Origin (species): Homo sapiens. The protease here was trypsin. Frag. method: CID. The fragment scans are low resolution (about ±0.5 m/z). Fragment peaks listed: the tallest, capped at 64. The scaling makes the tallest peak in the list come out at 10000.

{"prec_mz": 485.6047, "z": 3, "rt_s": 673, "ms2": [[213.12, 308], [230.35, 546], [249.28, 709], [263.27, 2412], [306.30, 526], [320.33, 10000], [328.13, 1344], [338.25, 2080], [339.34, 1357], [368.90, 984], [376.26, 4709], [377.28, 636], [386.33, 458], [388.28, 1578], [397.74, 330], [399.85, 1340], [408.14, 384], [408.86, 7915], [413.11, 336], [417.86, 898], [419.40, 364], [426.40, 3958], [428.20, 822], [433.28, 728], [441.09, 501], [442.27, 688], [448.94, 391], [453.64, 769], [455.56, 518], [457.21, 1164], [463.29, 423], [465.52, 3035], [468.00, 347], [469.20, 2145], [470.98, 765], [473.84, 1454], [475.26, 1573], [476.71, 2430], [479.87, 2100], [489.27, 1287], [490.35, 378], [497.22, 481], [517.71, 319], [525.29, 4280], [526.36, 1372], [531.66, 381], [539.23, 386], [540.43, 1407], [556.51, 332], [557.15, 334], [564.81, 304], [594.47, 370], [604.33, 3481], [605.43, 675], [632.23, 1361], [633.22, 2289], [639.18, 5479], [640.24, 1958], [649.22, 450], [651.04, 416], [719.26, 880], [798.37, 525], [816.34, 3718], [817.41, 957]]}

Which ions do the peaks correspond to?
y1 (376.26); y2 (489.27); y3 (604.33); y5 (816.34); y5++ (408.86); y6++ (465.52); b2 (388.28); b3 (525.29); b3++ (263.27); b4 (639.18); b4++ (320.33); b5++ (368.90); b6++ (426.40); b8++ (540.43); y5-H2O++ (399.85); a3 (497.22); y4 or b5-NH3 (719.26); precursor-H2O+++ (479.87); y1 isotope (377.28); y2 isotope (490.35); b3 isotope (526.36); y3 isotope (605.43); b4 isotope (640.24); y5 isotope (817.41)

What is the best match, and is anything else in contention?
  (+229.16)-SAHNPDDIK(+229.16) (prob. 99%)